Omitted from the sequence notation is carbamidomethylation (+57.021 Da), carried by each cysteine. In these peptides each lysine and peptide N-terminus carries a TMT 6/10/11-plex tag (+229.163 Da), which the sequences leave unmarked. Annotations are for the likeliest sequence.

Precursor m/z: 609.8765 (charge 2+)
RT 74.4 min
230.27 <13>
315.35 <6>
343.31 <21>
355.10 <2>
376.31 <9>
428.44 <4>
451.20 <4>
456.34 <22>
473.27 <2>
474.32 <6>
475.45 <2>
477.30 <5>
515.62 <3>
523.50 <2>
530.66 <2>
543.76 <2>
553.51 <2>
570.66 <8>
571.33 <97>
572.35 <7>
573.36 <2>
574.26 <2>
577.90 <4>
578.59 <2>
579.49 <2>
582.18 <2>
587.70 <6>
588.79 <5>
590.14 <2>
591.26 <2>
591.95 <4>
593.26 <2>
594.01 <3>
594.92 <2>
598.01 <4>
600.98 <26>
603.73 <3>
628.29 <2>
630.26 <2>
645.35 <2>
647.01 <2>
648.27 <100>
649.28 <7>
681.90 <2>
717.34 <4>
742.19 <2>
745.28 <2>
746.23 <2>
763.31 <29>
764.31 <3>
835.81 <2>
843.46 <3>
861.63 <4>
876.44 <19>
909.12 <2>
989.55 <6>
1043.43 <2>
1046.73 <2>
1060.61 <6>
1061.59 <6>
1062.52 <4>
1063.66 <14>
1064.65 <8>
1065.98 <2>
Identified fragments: 376.31 [y1 +K] | 477.30 [y2 +T] | 648.27 [y4 +GN] | 763.31 [y5 +D] | 876.44 [y6 +L] | 343.31 [b1 +L] | 456.34 [b2 +L] | 571.33 [b3 +D] | 843.46 [b6 +GNT] | 574.26 [y3-NH3] | 315.35 [a1] | 428.44 [a2] | 600.98 [p-H2O++] | 572.35 [b3 iso1] | 649.28 [y4 iso1] | 764.31 [y5 iso1]
Top hit: LLDGNTK
How sure: almost certain, 99%
Elemental formula: C48[13C]8H97N11[15N]2O16; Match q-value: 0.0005; Taxon: Paratrimastix pyriformis; Order taken from the database: G4-N5

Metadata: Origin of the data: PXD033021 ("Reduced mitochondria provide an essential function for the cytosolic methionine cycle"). Sample organism: Paratrimastix pyriformis. The study maps the subcellular proteome of the free-living anaerobic flagellate Paratrimastix pyriformis, which has reduced mitochondria, using LOPIT. Differential centrifugation fractions were TMT-labelled, pooled into one multiplex and split into high-pH reversed-phase fractions, to assign proteins to organelles including those of one-carbon folate metabolism. Protein cleavage by trypsin. These are CID spectra acquired on Orbitrap Fusion. MS2 resolution: low (0.5 m/z tolerance).